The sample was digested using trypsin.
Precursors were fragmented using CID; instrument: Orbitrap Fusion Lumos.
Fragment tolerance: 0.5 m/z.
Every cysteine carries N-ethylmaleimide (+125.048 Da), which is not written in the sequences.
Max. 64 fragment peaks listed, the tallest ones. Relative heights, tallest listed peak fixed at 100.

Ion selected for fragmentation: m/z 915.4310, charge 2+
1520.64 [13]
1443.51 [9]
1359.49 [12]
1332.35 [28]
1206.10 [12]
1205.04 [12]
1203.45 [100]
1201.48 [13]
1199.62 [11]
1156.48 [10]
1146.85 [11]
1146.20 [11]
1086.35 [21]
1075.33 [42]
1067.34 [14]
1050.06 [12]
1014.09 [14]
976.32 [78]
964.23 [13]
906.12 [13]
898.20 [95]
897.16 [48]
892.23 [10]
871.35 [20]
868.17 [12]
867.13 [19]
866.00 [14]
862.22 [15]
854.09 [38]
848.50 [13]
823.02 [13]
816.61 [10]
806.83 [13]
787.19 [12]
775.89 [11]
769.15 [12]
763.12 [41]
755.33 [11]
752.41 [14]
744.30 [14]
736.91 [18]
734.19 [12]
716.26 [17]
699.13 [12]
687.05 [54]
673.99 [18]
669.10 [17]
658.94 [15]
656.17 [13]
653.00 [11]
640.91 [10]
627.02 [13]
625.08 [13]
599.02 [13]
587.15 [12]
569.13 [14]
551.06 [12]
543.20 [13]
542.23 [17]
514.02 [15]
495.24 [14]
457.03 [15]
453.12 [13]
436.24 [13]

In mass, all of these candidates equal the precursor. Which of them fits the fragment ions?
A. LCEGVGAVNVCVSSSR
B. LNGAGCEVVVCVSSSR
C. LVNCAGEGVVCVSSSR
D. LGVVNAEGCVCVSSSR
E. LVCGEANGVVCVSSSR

A, which is LCEGVGAVNVCVSSSR. Ion types: b and y; matched: 12 for A, 5 for B, 6 for C, 5 for D and 7 for E.

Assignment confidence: very strong, 99%
Assignments:
y6 763.12
y7 +V 862.22
y8 +N 976.32
y9 +V 1075.33
y11 +GA 1203.45
y13 +GV 1359.49
b5 627.02
b8 +GAV 854.09
b10 +NV 1067.34
b3-18 453.12
a5 599.02
a6 656.17
parent-18^2+ 906.12